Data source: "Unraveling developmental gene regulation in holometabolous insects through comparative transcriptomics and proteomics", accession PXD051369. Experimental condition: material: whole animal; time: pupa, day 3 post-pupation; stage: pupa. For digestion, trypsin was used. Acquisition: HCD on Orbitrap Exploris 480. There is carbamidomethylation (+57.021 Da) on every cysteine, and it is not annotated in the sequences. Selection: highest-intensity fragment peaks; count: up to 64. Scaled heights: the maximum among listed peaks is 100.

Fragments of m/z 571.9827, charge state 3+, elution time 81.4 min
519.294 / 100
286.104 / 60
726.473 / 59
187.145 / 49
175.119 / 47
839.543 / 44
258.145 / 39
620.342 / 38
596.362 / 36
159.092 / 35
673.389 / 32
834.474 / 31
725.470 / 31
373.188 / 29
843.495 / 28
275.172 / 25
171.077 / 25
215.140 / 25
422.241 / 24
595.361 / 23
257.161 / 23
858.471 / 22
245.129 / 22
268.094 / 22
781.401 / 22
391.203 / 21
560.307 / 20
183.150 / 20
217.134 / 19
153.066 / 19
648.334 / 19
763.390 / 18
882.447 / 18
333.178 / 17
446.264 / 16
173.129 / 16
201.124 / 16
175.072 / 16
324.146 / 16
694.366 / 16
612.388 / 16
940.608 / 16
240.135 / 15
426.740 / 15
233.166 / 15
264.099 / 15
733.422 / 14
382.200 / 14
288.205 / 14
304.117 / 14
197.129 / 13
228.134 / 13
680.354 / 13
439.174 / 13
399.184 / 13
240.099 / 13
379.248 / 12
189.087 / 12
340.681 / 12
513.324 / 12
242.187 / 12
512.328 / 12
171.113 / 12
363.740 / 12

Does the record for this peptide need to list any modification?
No modifications to list.

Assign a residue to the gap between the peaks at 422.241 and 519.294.
It works out to 97.053, which fits proline (P) (residue mass 97.053).

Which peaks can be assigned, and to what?
m/z 159.09: W immonium
m/z 242.19: b2
m/z 257.16: y2-H2O
m/z 258.15: y2-NH3
m/z 275.17: y2
m/z 340.68: b5++
m/z 373.19: int. PFQ
m/z 379.25: b3
m/z 382.20: b6-H2O++
m/z 391.20: b6++
m/z 422.24: y3
m/z 439.17: int. HWD
m/z 519.29: y4
m/z 620.34: y5
m/z 680.35: b5
m/z 733.42: y6
m/z 763.39: b6-H2O
m/z 781.40: b6
m/z 834.47: y7

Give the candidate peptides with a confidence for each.
KIHWDTVTLTPFQK (prob. 99%)

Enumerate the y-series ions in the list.
y2, y3, y4, y5, y6 and y7.

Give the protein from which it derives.
RNA helicase (A0A8R2HLW7), residues 88 to 101; number of other genes with the same peptide: 1.

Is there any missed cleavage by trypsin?
missed=1; after K1.

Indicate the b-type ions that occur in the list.
b2, b3, b5 and b6.